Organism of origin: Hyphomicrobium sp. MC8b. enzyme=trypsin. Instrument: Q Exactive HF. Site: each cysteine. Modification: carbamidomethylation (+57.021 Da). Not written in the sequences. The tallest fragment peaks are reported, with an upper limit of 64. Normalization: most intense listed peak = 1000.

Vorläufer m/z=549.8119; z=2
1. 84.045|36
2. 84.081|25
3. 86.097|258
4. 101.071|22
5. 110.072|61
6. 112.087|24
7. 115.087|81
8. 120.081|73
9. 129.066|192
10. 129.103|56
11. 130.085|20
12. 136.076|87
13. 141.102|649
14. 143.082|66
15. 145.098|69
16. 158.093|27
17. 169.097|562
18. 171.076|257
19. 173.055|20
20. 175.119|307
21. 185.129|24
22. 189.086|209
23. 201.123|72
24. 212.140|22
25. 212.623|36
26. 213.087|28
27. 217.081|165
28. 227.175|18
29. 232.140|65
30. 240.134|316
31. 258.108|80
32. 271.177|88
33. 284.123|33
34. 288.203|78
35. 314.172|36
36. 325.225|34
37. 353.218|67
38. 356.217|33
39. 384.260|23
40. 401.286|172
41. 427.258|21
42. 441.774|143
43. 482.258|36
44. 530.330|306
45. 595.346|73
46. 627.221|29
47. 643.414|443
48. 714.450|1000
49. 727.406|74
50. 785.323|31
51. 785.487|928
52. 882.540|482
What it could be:
* TDPAALELIR [high]
Theoretical neutral mass: 1097.6081 Da; Precursor mass error: +1.1 ppm; Cleavages seen: 8 of 9; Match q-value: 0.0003; Precursor neutral mass: 1097.609 Da
Ion assignments:
1. 84.045|36 immonium E-H2O
2. 84.081|25 unassigned
3. 86.097|258 immonium L/I
4. 101.071|22 unassigned
5. 110.072|61 unassigned
6. 112.087|24 immonium R-NH3
7. 115.087|81 AA-CO internal
8. 120.081|73 unassigned
9. 129.066|192 unassigned
10. 129.103|56 unassigned
11. 130.085|20 unassigned
12. 136.076|87 unassigned
13. 141.102|649 PA-CO internal
14. 143.082|66 AA internal
15. 145.098|69 unassigned
16. 158.093|27 y1-NH3
17. 169.097|562 PA internal
18. 171.076|257 unassigned
19. 173.055|20 unassigned
20. 175.119|307 y1
21. 185.129|24 AL internal
22. 189.086|209 a2
23. 201.123|72 unassigned
24. 212.140|22 unassigned
25. 212.623|36 unassigned
26. 213.087|28 DP internal
27. 217.081|165 b2
28. 227.175|18 LI internal
29. 232.140|65 unassigned
30. 240.134|316 PAA internal
31. 258.108|80 unassigned
32. 271.177|88 y2-NH3
33. 284.123|33 DPA internal
34. 288.203|78 y2
35. 314.172|36 ALE internal
36. 325.225|34 unassigned
37. 353.218|67 PAAL internal
38. 356.217|33 LEL internal
39. 384.260|23 y3-NH3
40. 401.286|172 y3
41. 427.258|21 ALEL internal
42. 441.774|143 y8(2+)
43. 482.258|36 PAALE internal
44. 530.330|306 y4
45. 595.346|73 PAALEL internal
46. 627.221|29 unassigned
47. 643.414|443 y5
48. 714.450|1000 y6
49. 727.406|74 unassigned
50. 785.323|31 unassigned
51. 785.487|928 y7
52. 882.540|482 y8